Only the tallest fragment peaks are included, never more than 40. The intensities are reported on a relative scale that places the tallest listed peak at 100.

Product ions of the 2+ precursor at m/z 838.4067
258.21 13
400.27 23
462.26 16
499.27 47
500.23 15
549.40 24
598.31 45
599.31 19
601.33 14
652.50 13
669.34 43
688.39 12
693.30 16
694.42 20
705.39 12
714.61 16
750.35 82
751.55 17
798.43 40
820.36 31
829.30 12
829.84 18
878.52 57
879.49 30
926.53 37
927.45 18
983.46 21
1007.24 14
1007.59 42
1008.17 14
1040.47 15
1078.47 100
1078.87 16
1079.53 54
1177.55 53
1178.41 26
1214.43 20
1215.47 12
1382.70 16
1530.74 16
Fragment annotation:
462.26  y4
549.40  y5
693.30  y7
750.35  y8
878.52  y9
1007.59  y10
1078.47  y11
1177.55  y12
400.27  b4
499.27  b5
598.31  b6
669.34  b7
798.43  b8
926.53  b9
983.46  b10
1040.47  b11
1214.43  b13
258.21  y2-H2O
1382.70  b15-H2O
829.30  precursor-H2O²⁺
500.23  b5 iso1
599.31  b6 iso1
879.49  y9 iso1
927.45  b9 iso1
1178.41  y12 iso1
1215.47  b13 iso1
Likeliest peptide: AAEQVVAEQGGSSSVEK - near certain
Formula: C68H114N20O29
Cleavages seen: 10 of 16
Organism: Prymnesium parvum
Precursor neutral mass: 1674.799 Da
Stretches of unproven order: A1-Q4, S14-K17

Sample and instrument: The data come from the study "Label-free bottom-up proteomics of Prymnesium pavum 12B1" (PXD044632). Sample organism: Prymnesium parvum. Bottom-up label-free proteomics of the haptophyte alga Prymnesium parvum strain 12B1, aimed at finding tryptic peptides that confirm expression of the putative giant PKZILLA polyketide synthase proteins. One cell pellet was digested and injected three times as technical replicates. Conditions of this sample: strain: 12B1; material: lyophilized cell pellet; extract: tryptic peptides (urea/SDS lysate). The digest was prepared with trypsin. Data were collected with CID fragmentation on Orbitrap Fusion. The fragment scans are low resolution (about ±0.5 m/z).